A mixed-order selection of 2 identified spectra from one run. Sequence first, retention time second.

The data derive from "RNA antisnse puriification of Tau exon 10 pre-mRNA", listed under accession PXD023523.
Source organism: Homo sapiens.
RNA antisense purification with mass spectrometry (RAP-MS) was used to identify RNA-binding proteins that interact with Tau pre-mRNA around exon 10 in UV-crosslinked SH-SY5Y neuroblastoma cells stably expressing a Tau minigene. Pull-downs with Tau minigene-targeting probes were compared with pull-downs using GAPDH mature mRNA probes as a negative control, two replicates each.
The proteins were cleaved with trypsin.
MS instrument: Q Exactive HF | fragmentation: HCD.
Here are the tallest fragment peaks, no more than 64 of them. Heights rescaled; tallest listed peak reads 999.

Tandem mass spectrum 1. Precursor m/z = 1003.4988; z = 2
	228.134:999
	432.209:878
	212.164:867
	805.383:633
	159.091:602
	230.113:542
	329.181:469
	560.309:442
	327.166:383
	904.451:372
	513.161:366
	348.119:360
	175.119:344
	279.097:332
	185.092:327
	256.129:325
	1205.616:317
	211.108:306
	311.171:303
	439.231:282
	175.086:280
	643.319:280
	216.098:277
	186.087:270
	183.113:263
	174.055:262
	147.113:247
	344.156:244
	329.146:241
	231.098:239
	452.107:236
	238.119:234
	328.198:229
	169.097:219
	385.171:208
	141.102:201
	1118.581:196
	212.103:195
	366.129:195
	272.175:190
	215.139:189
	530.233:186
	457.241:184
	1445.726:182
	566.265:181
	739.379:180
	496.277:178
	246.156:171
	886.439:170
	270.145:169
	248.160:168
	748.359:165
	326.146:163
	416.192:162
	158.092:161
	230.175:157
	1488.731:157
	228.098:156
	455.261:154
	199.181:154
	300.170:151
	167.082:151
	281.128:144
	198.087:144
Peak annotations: y1 +K (147.113); y2 +T (248.160); y4 +TF (496.277); y6 +HD (748.359); y7 +G (805.383); y8 +V (904.451); y10 +TL (1118.581); y11 +S (1205.616); b2 +TE (231.098); y8-H2O (886.439); Imm-W (159.091)
Leading candidate: TEANAWKSTLVGHDTFTK (0.99)
Elution time: 106.4 minutes

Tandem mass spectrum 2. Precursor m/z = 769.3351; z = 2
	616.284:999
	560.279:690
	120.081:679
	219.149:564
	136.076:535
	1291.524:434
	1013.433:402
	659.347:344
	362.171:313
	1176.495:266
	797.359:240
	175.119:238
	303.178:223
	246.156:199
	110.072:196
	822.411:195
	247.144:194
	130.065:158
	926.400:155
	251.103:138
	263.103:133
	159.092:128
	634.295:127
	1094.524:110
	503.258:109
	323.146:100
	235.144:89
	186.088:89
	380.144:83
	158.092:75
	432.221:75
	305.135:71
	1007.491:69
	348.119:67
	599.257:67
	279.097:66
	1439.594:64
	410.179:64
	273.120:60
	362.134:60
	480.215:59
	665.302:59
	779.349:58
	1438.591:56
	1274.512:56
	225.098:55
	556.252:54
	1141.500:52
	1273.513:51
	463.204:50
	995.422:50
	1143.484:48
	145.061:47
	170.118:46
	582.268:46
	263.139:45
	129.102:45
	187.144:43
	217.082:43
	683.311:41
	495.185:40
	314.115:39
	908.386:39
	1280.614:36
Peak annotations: y1 +R (175.119); y2 +A (246.156); y3 +G (303.178); y4 +E (432.221); y5 +W(+15.99) (634.295); y6 +Y (797.359); y7 +E (926.400); y8 +S (1013.433); y9 +Y (1176.495); y10 +D (1291.524); y11 +F (1438.591); b2 +VF (247.144); b3 +D (362.171); y1-NH3 (158.092); y5-H2O (616.284); y6-H2O (779.349); y7-H2O (908.386); y8-H2O (995.422); y10-H2O (1273.513); b10-H2O (1274.512); a2 (219.149); SE internal (217.082); YS internal (251.103); FD internal (263.103); DY internal (279.097); YSE-H2O internal (362.134); YSE internal (380.144); EYW(+15.99) internal (495.185); Imm-F (120.081); Imm-Y (136.076); Imm-W (159.092); y11 iso1 (1439.594)
Leading candidate: VFDYSEYW(+15.99)EGAR (0.90)
Elution time: 52.1 minutes